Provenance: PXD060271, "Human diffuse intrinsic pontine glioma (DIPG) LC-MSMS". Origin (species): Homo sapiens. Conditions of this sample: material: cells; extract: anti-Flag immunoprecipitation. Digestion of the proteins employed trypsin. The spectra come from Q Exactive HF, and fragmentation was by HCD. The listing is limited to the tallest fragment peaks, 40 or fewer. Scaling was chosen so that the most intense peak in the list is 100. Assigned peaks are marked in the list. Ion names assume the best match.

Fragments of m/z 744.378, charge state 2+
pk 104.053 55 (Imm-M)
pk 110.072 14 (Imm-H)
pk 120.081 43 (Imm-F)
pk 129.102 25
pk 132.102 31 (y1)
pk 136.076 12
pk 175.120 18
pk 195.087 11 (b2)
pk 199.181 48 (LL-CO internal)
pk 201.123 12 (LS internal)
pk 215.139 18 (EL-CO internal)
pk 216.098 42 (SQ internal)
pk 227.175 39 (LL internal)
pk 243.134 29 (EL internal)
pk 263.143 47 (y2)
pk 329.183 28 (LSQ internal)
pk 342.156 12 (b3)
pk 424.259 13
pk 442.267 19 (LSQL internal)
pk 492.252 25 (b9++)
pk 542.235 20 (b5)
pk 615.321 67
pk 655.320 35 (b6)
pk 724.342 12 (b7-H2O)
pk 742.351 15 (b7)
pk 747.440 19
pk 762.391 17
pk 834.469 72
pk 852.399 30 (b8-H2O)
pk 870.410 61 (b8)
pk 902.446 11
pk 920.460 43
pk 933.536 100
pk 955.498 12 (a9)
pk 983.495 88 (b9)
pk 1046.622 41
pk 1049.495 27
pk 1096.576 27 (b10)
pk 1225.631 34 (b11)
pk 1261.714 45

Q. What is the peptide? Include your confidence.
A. GHFAELSQLLEML, 99%